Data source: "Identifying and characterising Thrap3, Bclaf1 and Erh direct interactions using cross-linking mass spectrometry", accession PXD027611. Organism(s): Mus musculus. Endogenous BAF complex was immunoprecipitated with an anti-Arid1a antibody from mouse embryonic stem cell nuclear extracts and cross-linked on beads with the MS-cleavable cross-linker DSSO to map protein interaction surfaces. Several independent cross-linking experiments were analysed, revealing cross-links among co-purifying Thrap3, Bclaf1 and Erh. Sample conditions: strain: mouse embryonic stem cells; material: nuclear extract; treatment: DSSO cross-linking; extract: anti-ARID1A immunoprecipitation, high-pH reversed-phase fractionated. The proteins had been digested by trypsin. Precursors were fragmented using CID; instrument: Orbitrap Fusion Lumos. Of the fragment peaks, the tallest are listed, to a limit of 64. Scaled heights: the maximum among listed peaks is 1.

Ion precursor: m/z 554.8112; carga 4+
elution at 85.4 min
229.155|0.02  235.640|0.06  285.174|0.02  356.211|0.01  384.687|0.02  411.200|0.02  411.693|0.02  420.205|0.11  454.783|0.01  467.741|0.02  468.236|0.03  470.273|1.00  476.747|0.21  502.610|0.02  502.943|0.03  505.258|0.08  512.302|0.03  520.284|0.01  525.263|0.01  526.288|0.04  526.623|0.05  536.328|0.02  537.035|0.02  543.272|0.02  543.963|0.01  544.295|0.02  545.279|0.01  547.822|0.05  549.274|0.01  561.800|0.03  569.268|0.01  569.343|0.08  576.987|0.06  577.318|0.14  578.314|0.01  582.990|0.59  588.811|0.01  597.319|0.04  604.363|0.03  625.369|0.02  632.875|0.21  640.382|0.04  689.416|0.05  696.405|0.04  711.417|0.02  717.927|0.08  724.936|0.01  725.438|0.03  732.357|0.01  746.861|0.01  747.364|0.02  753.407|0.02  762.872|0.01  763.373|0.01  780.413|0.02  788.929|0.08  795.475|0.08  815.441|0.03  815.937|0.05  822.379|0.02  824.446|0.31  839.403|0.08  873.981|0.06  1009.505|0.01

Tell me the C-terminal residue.
It is arginine (R).

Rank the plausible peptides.
1. QPGSAQAQALGLAQLAAAVPTPR	98%

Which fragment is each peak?
  470.273 y(4)
  235.640 y(4)²⁺
  569.343 y(5) +V
  285.174 y(5)²⁺
  640.382 y(6) +A
  711.417 y(7) +A
  356.211 y(7)²⁺
  512.302 y(10)²⁺ +QLA
  547.822 y(11)²⁺ +A
  604.363 y(12)²⁺ +L
  632.875 y(13)²⁺ +G
  689.416 y(14)²⁺ +L
  724.936 y(15)²⁺ +A
  569.268 b(6)
  839.403 b(9) +AQA
  1009.505 b(11) +LG
  822.379 b(9)-NH3

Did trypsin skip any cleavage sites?
None.